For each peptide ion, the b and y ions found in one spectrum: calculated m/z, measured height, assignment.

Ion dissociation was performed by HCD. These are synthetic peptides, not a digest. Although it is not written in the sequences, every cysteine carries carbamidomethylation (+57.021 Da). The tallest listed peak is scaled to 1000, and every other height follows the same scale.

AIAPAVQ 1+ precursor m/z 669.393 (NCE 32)
(147.076 130) <y1>
(185.128 100) <b2>
(246.145 380) <y2>
(256.166 60) <b3>
(317.182 50) <y3>
(353.218 50) <b4>
(414.235 1000) <y4>
(424.255 70) <b5>
(485.272 180) <y5>
(523.324 80) <b6>

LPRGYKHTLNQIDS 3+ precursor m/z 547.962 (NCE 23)
(106.050 207) <y1>
(221.077 638) <y2>
(334.161 34) <y3>
(477.269 17) <b8++>
(533.811 69) <b9++>
(590.833 52) <b10++>
(654.862 690) <b11++>
(711.404 1000) <b12++>
(768.918 483) <b13++>

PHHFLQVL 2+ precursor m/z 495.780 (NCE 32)
(132.102 240) <y1>
(231.170 220) <y2>
(235.119 250) <b2>
(260.127 60) <b4++>
(316.669 170) <b5++>
(359.229 20) <y3>
(372.178 380) <b3>
(380.698 1000) <b6++>
(430.232 70) <b7++>
(519.246 310) <b4>
(632.330 500) <b5>
(760.389 590) <b6>
(859.457 80) <b7>
(893.499 10) <y7>

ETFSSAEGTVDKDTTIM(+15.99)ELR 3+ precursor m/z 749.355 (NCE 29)
(175.119 120) <y1>
(231.098 160) <b2>
(288.203 100) <y2>
(339.186 20) <y5++>
(561.795 30) <y9++>
(564.281 120) <y4>
(619.308 40) <y10++>
(668.842 90) <y11++>
(677.365 110) <y5>
(719.366 80) <y12++>
(747.877 530) <y13++>
(778.413 110) <y6>
(812.398 470) <y14++>
(847.917 520) <y15++>
(879.460 90) <y7>
(891.433 770) <y16++>
(934.949 1000) <y17++>
(994.487 200) <y8>
(1008.483 580) <y18++>
(1059.007 40) <y19++>
(1122.582 100) <y9>
(1237.609 150) <y10>
(1494.747 30) <y13>